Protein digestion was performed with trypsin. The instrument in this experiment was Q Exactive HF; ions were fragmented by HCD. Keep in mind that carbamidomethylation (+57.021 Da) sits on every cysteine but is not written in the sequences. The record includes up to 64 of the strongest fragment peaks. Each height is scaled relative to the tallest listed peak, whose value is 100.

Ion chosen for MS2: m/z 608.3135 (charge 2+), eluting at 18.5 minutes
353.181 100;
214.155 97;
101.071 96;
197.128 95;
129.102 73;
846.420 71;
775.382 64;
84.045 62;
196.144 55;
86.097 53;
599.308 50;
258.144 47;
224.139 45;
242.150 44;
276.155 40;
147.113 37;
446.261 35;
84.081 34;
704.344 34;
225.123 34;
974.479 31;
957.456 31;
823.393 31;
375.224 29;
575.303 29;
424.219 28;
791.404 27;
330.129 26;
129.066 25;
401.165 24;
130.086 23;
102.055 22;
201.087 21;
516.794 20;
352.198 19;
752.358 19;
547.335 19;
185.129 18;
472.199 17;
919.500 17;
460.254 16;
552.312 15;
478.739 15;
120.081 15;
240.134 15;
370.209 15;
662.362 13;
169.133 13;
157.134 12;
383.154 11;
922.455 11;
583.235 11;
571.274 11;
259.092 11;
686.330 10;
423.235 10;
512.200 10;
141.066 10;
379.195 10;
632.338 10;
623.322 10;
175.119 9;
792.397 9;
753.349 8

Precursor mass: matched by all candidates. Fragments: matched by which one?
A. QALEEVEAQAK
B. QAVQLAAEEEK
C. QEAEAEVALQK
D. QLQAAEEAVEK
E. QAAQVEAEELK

Candidate D: QLQAAEEAVEK.

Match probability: 99%
Fragment matches:
- y1+ +K, 147.113
- y2+ +E, 276.155
- y3+ +V, 375.224
- y4+ +A, 446.261
- y5+ +E, 575.303
- y6+ +E, 704.344
- y7+ +A, 775.382
- y8+ +A, 846.420
- y9+ +Q, 974.479
- b2+ +QL, 242.150
- b3+ +Q, 370.209
- y1-H2O+, 129.102
- y1-NH3+, 130.086
- y2-H2O+, 258.144
- y6-H2O+, 686.330
- y9-NH3+, 957.456
- y9-H2O++, 478.739
- b2-H2O+, 224.139
- b2-NH3+, 225.123
- b3-H2O+, 352.198
- b3-NH3+, 353.181
- b4-H2O+, 423.235
- b4-NH3+, 424.219
- b7-H2O+, 752.358
- b8-H2O+, 823.393
- b9-H2O+, 922.455
- a1+, 101.071
- a2+, 214.155
- prec-H2O++, 599.308
- AE internal, 201.087
- EE internal, 259.092
- AEE internal, 330.129
- AAEE internal, 401.165
- Imm-E-H2O, 84.045
- Imm-K-NH3, 84.081
- Imm-L/I, 86.097
- Imm-E, 102.055